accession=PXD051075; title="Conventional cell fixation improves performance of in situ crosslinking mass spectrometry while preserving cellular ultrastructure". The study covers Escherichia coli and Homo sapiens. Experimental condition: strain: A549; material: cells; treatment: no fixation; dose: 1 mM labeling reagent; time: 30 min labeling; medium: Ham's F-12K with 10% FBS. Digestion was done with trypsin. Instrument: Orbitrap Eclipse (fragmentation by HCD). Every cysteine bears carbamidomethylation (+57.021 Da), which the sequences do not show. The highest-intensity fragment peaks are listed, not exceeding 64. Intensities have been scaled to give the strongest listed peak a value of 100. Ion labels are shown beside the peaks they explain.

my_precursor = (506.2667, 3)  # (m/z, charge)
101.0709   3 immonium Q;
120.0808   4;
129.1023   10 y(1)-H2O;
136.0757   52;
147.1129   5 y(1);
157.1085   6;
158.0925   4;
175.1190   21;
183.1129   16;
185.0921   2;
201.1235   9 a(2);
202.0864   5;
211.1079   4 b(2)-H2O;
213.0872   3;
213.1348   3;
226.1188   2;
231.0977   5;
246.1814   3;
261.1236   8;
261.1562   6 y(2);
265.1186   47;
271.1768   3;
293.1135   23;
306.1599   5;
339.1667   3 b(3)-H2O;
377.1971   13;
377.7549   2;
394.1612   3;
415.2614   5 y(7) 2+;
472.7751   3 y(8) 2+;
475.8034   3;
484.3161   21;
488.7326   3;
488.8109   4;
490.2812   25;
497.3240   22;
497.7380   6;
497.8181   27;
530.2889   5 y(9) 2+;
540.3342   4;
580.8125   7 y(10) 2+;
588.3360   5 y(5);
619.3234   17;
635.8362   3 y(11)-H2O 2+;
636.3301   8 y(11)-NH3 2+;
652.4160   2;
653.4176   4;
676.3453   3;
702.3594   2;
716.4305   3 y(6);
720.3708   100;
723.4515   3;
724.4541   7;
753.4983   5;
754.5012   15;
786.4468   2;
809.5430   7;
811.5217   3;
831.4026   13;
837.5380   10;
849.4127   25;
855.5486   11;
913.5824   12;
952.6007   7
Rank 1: EVQTN[Deamidated]DLKEVVNK
How sure: good
Modifications: deamidation on N5; Elemental formula: C64H109N17O25; Measured neutral mass: 1515.778 Da